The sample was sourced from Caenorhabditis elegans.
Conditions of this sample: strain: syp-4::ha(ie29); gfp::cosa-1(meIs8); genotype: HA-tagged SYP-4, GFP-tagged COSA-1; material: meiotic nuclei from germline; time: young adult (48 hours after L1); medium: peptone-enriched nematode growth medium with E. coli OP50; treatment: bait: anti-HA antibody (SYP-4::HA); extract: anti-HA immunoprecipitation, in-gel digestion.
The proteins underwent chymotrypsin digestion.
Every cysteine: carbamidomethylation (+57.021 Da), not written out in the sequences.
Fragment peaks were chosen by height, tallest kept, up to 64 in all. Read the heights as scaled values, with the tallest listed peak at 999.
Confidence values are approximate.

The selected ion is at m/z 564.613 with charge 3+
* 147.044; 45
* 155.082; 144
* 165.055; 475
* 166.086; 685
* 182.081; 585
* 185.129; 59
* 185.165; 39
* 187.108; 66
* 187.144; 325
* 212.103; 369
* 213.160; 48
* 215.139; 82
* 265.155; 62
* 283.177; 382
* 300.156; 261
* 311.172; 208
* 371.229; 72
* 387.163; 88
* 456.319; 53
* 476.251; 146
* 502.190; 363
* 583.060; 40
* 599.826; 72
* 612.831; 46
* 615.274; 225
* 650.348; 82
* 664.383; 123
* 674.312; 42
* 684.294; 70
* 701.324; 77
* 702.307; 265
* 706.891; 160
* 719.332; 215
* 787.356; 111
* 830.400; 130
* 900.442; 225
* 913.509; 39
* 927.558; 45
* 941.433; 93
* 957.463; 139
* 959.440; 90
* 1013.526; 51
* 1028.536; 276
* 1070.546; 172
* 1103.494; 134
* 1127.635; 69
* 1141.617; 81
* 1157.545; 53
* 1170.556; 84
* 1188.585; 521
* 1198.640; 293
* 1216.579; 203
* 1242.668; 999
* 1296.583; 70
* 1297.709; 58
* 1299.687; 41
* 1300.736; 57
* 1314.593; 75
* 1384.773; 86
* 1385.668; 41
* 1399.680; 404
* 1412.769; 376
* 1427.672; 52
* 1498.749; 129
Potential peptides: {"RDDDLSKESGIPGGVF": 0.99}
Molecular formula: C72H114N20O27
Explained intensity: 37%
Backbone bonds with an ion: 10 of 15
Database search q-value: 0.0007
Protein: MYG1 protein C27H6.8 (C27H6.8, O17606)
Residues: 286-301
Precursor neutral mass: 1690.817 Da
Assigned peaks:
* 147.044; 45 [n/a]
* 155.082; 144 [n/a]
* 165.055; 475 [n/a]
* 166.086; 685 [y1]
* 182.081; 585 [n/a]
* 185.129; 59 [n/a]
* 185.165; 39 [n/a]
* 187.108; 66 [n/a]
* 187.144; 325 [n/a]
* 212.103; 369 [int. PGG]
* 213.160; 48 [n/a]
* 215.139; 82 [n/a]
* 265.155; 62 [y2]
* 283.177; 382 [n/a]
* 300.156; 261 [n/a]
* 311.172; 208 [int. PGGV]
* 371.229; 72 [n/a]
* 387.163; 88 [b3]
* 456.319; 53 [n/a]
* 476.251; 146 [y5]
* 502.190; 363 [b4]
* 583.060; 40 [n/a]
* 599.826; 72 [n/a]
* 612.831; 46 [n/a]
* 615.274; 225 [b5]
* 650.348; 82 [n/a]
* 664.383; 123 [n/a]
* 674.312; 42 [a6]
* 684.294; 70 [b6-H2O]
* 701.324; 77 [n/a]
* 702.307; 265 [b6]
* 706.891; 160 [n/a]
* 719.332; 215 [n/a]
* 787.356; 111 [n/a]
* 830.400; 130 [b7]
* 900.442; 225 [n/a]
* 913.509; 39 [n/a]
* 927.558; 45 [n/a]
* 941.433; 93 [b8-H2O]
* 957.463; 139 [n/a]
* 959.440; 90 [b8]
* 1013.526; 51 [n/a]
* 1028.536; 276 [n/a]
* 1070.546; 172 [n/a]
* 1103.494; 134 [b10]
* 1127.635; 69 [n/a]
* 1141.617; 81 [n/a]
* 1157.545; 53 [n/a]
* 1170.556; 84 [n/a]
* 1188.585; 521 [a11]
* 1198.640; 293 [n/a]
* 1216.579; 203 [b11]
* 1242.668; 999 [n/a]
* 1296.583; 70 [n/a]
* 1297.709; 58 [n/a]
* 1299.687; 41 [n/a]
* 1300.736; 57 [n/a]
* 1314.593; 75 [n/a]
* 1384.773; 86 [n/a]
* 1385.668; 41 [n/a]
* 1399.680; 404 [a14]
* 1412.769; 376 [n/a]
* 1427.672; 52 [b14]
* 1498.749; 129 [n/a]